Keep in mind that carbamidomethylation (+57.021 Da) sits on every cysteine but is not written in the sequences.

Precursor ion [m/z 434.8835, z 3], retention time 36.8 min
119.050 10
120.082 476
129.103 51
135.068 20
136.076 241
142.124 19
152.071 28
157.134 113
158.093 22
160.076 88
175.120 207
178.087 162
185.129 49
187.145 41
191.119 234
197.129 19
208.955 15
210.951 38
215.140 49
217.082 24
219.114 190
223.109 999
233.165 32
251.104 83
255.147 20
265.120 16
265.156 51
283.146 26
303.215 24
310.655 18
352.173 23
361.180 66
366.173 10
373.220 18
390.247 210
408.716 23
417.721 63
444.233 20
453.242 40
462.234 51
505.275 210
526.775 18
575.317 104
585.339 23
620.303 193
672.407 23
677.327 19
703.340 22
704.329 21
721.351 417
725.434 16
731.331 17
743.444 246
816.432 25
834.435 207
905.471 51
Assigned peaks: 223.109 a2+ | 120.082 F immonium | 721.351 y6+ | 136.076 Y immonium | 191.119 int. FA-CO | 390.247 y3+ | 505.275 y4+ | 175.120 y1+ | 834.435 y7+ | 620.303 y5+ | 219.114 int. FA | 157.134 int. AL-CO | 251.104 b2+ | 361.180 y6++ | 417.721 y7++ | 905.471 y8+ | 185.129 int. AL | 215.140 int. LT | 187.145 int. LT-CO | 453.242 y8++ | 816.432 y7-H2O+ | 303.215 y2+ | 217.082 int. TD | 408.716 y7-H2O++ | 352.173 y6-H2O++ | 158.093 y1-NH3+ | 703.340 y6-H2O+ | 704.329 y6-NH3+ | 444.233 y8-H2O++ | 197.129 int. LT-H2O | 526.775 y9++ | 373.220 y3-NH3+ | 310.655 y5++
Potential peptides:
1) SYFALTDDSKR - 99%
Molecular formula: C57H87N15O20 | Precursor mass error: +2.7 ppm | Share of listed intensity explained: 80% | Bond coverage: 9 of 10 | Species: Homo sapiens | Measured neutral mass: 1301.629 Da | Order taken from the database: S1-Y2

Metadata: The biological material was derived from Homo sapiens. Fragmentation was carried out by HCD.